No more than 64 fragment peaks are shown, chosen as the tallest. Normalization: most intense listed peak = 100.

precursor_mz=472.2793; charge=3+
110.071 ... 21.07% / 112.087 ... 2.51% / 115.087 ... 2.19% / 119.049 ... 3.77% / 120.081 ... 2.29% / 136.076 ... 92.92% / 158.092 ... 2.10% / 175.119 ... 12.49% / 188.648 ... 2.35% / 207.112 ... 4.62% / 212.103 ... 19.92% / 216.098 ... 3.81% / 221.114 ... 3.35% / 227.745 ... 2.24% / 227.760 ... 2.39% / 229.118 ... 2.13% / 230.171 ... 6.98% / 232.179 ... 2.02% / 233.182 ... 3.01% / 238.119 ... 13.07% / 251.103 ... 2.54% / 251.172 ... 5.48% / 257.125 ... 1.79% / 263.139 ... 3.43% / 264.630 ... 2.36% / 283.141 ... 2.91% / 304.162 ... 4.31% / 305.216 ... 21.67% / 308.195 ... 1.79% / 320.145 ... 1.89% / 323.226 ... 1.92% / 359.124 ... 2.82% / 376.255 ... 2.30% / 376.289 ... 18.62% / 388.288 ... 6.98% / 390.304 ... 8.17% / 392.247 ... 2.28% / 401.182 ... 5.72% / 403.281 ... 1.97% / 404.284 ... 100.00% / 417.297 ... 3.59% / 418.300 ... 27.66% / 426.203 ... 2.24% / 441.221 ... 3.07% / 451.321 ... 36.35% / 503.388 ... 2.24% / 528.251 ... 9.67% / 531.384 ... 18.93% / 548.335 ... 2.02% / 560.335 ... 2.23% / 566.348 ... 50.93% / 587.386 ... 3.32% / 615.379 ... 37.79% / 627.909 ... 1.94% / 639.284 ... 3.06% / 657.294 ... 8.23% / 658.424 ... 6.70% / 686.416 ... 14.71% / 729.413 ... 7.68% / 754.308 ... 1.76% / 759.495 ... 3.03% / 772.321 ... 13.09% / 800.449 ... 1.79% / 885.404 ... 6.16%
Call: (+304.21)-VPNAYDK(+304.21)
Confidence: very high
Modified residues: a TMTpro tag on the N-terminus and a TMTpro tag on K7
Formula: C52[13C]14H105N11[15N]4O18
Calculated monoisotopic mass: 1413.8113 Da
Cleavages seen: 5 of 6
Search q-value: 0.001
Species: Homo sapiens
Order not shown by the fragments: P2-N3
Labelled peaks: y1 = 451.321; y2 = 566.348; y3 = 729.413; y4 = 800.449; b1 = 404.284; b3 = 615.379; b4 = 686.416; y2-H2O = 548.335; a1 = 376.289; a3 = 587.386; a4 = 658.424; int. PN = 212.103; int. PNA = 283.141; Y immonium = 136.076; intact tag = 305.216

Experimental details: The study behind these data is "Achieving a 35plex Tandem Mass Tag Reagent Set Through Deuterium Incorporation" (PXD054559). The sample comes from Homo sapiens. Sample details: material: cells. Protein cleavage by trypsin. Spectra were acquired by HCD fragmentation.